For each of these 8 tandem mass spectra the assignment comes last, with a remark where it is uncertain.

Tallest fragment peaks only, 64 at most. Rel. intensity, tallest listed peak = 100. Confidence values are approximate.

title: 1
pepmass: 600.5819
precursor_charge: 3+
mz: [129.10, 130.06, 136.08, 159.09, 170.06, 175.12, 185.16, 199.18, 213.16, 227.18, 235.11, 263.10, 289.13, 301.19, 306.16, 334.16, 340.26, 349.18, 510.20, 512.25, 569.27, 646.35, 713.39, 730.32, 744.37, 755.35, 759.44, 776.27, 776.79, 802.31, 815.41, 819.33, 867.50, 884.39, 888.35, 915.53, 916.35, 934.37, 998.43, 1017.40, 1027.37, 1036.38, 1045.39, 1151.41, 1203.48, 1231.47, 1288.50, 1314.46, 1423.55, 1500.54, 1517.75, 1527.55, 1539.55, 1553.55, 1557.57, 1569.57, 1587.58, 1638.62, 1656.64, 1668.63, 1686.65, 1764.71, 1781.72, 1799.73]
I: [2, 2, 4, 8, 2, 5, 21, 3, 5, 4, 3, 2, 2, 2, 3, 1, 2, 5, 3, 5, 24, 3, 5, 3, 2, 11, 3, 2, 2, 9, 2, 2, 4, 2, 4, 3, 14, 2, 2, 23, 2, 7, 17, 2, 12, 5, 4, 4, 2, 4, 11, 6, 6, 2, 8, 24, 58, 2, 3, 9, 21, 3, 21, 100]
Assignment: LVSWYDNEWGYSSR and a calcium ion in place of two protons (+37.947 Da), position not fixed by the fragments, probable
Annotation:
- y1, 175.12
- y3, 349.18
- y4, 512.25
- y5, 569.27
- y6, 755.35
- y7, 884.39
- y8, 998.43
- y9, 1151.41
- y10, 1314.46
- y11, 1500.54
- y12, 1587.58
- y13, 1686.65
- b2, 213.16
- b6, 802.31
- b7, 916.35
- b8, 1045.39
- b9, 1231.47
- b10, 1288.50
- y12-H2O, 1569.57
- y13-H2O, 1668.63
- b8-H2O, 1027.37
- a2, 185.16
- a7, 888.35
- a8, 1017.40
- a9, 1203.48
- precursor, 1799.73
- imm. Y, 136.08
- imm. W, 159.09

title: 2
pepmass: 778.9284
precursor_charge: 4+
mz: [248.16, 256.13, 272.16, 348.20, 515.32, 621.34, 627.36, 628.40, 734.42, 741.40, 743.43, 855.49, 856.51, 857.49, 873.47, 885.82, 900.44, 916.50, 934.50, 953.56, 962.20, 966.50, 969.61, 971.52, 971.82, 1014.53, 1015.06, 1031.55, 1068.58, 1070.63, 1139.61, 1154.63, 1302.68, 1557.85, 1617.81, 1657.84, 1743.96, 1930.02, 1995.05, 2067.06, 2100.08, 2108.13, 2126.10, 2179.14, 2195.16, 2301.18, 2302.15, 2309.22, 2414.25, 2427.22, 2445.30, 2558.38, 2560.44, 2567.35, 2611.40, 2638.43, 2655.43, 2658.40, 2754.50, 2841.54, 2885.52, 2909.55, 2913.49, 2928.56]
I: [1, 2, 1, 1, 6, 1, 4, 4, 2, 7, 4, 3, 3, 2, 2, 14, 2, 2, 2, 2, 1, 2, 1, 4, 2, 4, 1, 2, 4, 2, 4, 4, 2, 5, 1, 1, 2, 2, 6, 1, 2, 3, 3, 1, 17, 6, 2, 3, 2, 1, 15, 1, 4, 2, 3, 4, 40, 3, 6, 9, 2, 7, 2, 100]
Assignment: no confident match

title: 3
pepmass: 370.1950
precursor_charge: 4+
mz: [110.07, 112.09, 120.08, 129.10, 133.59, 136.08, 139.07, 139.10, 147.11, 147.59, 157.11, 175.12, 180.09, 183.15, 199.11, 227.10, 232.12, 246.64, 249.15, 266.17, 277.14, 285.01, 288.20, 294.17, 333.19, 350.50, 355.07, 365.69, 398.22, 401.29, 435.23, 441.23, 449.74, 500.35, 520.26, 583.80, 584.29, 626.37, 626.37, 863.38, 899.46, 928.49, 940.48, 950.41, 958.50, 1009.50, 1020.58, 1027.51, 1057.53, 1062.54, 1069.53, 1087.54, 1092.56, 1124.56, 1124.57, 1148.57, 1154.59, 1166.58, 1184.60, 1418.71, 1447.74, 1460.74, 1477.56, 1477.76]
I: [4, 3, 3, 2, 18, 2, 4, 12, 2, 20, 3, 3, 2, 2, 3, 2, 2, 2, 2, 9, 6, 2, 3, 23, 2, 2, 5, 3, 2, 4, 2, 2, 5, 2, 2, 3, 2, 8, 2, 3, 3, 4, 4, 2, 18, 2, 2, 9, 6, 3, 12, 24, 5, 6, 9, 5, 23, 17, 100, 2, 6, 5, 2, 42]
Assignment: not identified

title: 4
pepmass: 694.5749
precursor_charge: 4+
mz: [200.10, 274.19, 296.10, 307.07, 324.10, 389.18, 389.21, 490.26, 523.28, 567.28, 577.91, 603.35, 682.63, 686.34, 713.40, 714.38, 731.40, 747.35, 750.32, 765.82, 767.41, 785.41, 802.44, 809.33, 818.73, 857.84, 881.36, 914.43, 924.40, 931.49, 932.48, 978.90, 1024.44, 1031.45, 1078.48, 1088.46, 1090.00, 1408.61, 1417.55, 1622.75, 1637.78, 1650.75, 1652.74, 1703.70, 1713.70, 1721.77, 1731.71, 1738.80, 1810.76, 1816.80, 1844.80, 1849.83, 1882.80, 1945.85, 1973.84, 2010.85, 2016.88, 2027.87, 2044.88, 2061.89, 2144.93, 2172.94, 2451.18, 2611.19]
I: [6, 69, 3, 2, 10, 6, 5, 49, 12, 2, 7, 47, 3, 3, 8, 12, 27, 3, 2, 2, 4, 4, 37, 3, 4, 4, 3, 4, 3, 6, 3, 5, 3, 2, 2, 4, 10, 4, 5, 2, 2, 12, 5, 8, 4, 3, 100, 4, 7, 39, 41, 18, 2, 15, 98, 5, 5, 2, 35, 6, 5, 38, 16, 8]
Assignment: YC(cam)GQLQMIQEQISNLEAQITDVR, carrying a calcium ion in place of two protons (+37.947 Da) at an undetermined site, probable
From protein: Keratin, type I cytoskeletal 9 (KRT9, P35527) | Protein positions: 405-427 | Organism: Homo sapiens
Annotation:
- y2, 274.19
- y3, 389.21
- y4, 490.26
- y5, 603.35
- y6, 731.40
- y7, 802.44
- y8, 931.49
- b2, 324.10
- b6, 750.32
- b7, 881.36
- b11, 1417.55
- b14, 1731.71
- b15, 1844.80
- b16, 1973.84
- b17, 2044.88
- b18, 2172.94
- y6-H2O, 713.40
- y6-NH3, 714.38
- y7-NH3, 785.41
- b14-H2O, 1713.70
- b17-NH3, 2027.87
- a2, 296.10
- a15, 1816.80
- a16, 1945.85
- a17, 2016.88
- a18, 2144.93
- int(AQ), 200.10

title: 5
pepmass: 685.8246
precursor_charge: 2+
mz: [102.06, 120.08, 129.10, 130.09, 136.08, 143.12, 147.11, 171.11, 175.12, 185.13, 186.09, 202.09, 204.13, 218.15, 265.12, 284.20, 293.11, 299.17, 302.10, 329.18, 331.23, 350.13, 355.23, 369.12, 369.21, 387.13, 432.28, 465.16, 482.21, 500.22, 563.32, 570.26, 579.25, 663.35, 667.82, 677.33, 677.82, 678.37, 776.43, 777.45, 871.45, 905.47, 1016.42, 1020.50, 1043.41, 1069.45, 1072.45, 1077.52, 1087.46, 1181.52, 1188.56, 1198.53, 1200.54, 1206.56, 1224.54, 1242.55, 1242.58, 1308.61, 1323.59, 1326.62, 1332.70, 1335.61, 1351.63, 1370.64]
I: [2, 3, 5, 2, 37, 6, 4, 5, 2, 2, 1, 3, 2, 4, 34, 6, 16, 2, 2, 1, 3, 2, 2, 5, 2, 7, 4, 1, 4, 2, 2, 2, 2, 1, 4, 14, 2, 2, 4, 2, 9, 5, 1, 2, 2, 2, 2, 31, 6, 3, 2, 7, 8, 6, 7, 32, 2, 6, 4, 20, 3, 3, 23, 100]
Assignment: YEGDEVNMTLAK selected as M+1, probable
Modifications: none | Chemical formula: C58H92N14O22S | Matched intensity: 34% | Residues the ladder does not order: V6-N7
Annotation:
- y1, 147.11
- y2, 218.15
- y3, 331.23
- y4, 432.28
- y5, 563.32
- y7, 776.43
- y8, 905.47
- y9, 1020.50
- y10, 1077.52
- y11, 1206.56
- b2, 293.11
- b3, 350.13
- b4, 465.16
- y1-H2O, 129.10
- y1-NH3, 130.09
- y11-H2O, 1188.56
- a2, 265.12
- int(EGD), 302.10
- imm. E, 102.06
- imm. Y, 136.08

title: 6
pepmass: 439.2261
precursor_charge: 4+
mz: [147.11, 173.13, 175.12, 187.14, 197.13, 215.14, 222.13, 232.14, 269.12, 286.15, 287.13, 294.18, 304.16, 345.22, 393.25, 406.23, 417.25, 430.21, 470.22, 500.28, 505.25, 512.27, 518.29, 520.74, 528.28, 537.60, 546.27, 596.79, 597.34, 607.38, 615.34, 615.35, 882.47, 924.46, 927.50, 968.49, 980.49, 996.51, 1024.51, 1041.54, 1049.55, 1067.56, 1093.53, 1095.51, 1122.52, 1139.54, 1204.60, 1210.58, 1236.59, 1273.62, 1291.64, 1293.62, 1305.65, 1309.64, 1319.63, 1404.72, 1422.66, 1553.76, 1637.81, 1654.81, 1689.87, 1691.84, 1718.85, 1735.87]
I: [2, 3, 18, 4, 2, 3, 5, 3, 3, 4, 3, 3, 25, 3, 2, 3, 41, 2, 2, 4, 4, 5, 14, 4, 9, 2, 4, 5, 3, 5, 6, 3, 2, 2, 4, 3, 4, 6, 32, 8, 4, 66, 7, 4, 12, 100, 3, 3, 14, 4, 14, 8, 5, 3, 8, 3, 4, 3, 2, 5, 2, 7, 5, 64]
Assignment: VTLFLNLANDPTIER with a calcium ion in place of two protons (+37.947 Da) (unlocalised), probable
Annotation:
- y1, 175.12
- y2, 304.16
- y3, 417.25
- y4, 518.29
- y5, 615.35
- y11, 1293.62
- y13, 1553.76
- y14, 1654.81
- b10, 1139.54
- b11, 1236.59
- y2-H2O, 286.15
- y2-NH3, 287.13
- y4-H2O, 500.28
- y12-H2O, 1422.66
- b10-NH3, 1122.52
- b12-H2O, 1319.63
- a2, 173.13
- int(TL-CO), 187.14
- int(TL-H2O), 197.13
- int(TL), 215.14

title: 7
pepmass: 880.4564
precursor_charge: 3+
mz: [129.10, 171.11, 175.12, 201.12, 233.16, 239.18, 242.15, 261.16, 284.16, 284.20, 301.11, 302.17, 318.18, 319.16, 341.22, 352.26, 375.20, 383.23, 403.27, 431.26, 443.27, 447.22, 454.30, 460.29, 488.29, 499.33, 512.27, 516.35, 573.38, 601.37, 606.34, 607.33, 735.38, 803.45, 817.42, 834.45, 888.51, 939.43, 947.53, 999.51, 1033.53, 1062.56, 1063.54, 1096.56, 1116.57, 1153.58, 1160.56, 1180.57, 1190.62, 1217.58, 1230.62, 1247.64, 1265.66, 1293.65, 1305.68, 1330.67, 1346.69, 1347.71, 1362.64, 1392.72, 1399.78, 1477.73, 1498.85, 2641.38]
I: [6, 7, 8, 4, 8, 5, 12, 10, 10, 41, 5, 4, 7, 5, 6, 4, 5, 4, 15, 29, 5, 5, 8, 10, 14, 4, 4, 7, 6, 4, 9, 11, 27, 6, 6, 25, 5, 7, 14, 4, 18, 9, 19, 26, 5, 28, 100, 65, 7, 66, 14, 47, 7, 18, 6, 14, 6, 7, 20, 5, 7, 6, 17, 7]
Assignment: LQVEHPVTEM(ox)IVGQDLVEW(kyn)QIR, probable
Modifications: oxidation on M10 and oxidation to kynurenine on W19 | Chemical formula: C116H187N31O37S | Mass error: +1.8 ppm | Matched intensity: 34% | Residues the ladder does not order: L1-Q2, E4-E9, W19-I21
Annotation:
- y1, 175.12
- y4, 606.34
- y5, 735.38
- y6, 834.45
- y7, 947.53
- y8, 1062.56
- y9, 1190.62
- y10, 1247.64
- b2, 242.15
- b3, 341.22
- b9, 1033.53
- b10, 1180.57
- b11, 1293.65
- b12, 1392.72
- y6-NH3, 817.42
- y10-NH3, 1230.62
- b10-CH4SO, 1116.57
- a11, 1265.66
- int(GQD), 301.11

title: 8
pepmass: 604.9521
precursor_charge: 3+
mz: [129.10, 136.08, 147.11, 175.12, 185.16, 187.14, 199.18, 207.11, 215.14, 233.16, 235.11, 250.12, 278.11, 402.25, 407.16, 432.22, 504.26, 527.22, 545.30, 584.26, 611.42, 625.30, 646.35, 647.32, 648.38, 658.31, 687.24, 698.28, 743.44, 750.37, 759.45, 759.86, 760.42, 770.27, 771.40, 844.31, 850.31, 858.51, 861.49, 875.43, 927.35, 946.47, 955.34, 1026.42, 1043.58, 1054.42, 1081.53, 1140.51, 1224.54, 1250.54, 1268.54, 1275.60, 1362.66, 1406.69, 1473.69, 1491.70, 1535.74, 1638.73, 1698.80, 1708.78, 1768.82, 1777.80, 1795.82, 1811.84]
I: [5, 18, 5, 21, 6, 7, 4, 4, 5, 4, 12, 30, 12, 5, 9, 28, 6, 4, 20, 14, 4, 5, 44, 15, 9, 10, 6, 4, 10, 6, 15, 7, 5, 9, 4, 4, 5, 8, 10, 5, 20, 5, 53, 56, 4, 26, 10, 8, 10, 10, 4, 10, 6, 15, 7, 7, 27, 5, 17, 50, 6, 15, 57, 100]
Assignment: NYELPDGQVITIGAER with a calcium ion in place of two protons (+37.947 Da); the site is not settled, probable
Annotation:
- y1, 175.12
- y4, 432.22
- y5, 545.30
- y6, 646.35
- y10, 1043.58
- y13, 1406.69
- y14, 1535.74
- y15, 1698.80
- b2, 278.11
- b3, 407.16
- b6, 770.27
- b8, 955.34
- b9, 1054.42
- b11, 1268.54
- b15, 1638.73
- y12-H2O, 1275.60
- y14-NH3++, 759.86
- b11-H2O, 1250.54
- a2, 250.12
- a8, 927.35
- a9, 1026.42
- int(IT-CO), 187.14
- int(IT), 215.14
- imm. Y, 136.08

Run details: Sampled organism(s): Arabidopsis thaliana. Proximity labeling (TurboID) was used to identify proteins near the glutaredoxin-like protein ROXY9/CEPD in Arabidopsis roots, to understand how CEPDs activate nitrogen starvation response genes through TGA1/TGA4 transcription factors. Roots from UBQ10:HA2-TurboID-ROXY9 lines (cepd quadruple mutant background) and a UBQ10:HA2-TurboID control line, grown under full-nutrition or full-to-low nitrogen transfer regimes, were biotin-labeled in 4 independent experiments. For digestion, trypsin was used. Analysis was carried out on Q Exactive HF. Note that fragments of known charge are reported as if singly charged.